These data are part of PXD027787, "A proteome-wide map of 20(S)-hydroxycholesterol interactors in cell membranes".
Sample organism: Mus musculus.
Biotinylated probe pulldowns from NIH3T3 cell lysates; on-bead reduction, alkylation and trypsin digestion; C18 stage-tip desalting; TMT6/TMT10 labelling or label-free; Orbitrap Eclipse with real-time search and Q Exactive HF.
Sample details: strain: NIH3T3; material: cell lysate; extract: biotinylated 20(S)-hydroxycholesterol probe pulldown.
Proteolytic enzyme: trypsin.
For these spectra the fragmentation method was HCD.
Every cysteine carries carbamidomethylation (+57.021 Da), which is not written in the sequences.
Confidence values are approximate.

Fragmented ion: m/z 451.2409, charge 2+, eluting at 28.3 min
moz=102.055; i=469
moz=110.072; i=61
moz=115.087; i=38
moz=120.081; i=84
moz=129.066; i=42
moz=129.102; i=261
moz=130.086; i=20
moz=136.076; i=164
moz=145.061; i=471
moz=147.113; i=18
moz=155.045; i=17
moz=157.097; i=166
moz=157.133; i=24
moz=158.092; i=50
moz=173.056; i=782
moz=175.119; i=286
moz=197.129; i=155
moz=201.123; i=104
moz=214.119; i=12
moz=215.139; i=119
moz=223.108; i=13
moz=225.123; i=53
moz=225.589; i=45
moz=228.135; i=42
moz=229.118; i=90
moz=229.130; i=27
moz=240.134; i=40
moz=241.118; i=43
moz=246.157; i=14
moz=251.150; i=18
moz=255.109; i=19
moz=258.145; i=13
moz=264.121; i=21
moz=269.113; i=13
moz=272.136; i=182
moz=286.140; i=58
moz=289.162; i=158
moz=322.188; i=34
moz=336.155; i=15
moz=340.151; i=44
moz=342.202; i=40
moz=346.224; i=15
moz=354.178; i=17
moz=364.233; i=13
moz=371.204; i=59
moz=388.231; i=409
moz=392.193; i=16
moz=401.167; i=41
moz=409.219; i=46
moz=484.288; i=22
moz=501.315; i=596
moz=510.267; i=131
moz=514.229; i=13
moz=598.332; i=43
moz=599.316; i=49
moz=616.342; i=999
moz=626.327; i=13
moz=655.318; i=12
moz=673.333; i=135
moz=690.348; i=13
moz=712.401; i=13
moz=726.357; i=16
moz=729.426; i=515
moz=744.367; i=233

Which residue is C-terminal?
That is arginine (R).

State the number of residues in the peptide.
Its length is 7 residues.

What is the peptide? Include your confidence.
[Carbamyl]-EIDLVNR
Est. probability: 0.90
Alternatives: none found

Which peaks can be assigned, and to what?
imm. E	102.055
a1	145.061
y1-NH3	158.092
b1	173.056
y1	175.119
int. ID-CO	201.123
int. VN	214.119
int. ID	229.118
a2	258.145
y2-NH3	272.136
b2	286.140
y2	289.162
int. IDL	342.202
y3-NH3	371.204
y3	388.231
b3	401.167
y4-NH3	484.288
y4	501.315
y5-H2O	598.332
y5-NH3	599.316
y5	616.342
y6-NH3	712.401
y6	729.426

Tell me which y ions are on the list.
y1, y2, y3, y4, y5 and y6.

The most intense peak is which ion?
The peak at m/z 616.342 is assigned to y5, which represents the last 5 residues (DLVNR), charge 1+.

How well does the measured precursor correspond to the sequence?
Calculated m/z: 451.2405; error: +0.8 ppm.

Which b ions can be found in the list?
b1, b2 and b3.